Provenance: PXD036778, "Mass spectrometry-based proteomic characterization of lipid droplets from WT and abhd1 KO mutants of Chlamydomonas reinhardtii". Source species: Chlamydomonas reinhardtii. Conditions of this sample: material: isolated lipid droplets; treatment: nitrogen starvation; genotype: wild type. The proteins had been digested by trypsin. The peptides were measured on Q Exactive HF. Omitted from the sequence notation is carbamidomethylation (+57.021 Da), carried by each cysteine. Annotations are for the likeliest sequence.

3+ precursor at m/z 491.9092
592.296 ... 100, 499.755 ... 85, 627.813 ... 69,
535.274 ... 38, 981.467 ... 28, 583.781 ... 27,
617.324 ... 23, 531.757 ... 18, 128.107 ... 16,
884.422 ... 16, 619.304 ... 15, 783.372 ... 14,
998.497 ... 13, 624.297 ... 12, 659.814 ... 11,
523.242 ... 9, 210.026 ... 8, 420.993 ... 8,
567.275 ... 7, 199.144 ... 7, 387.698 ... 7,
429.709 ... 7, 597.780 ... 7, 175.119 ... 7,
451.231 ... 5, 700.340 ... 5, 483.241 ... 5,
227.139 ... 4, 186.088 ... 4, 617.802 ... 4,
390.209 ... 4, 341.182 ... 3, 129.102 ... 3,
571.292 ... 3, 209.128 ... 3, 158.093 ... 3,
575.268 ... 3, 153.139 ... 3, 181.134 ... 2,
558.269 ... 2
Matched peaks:
175.119,y1 +R
531.757,y8²⁺
567.275,y9²⁺ +A
624.297,y10²⁺ +N
659.814,y11²⁺ +A
227.139,b2 +(ac)-LA
341.182,b3 +N
158.093,y1-NH3
571.292,y4-NH3
700.340,y5-NH3
499.755,y8-CH4SO²⁺
523.242,y8-NH3²⁺
535.274,y9-CH4SO²⁺
558.269,y9-H2O²⁺
592.296,y10-CH4SO²⁺
627.813,y11-CH4SO²⁺
209.128,b2-H2O
128.107,a1
199.144,a2
Call: (ac)-LANAPTM(ox)EEQRR (0.40)
Observed mass: 1472.706 Da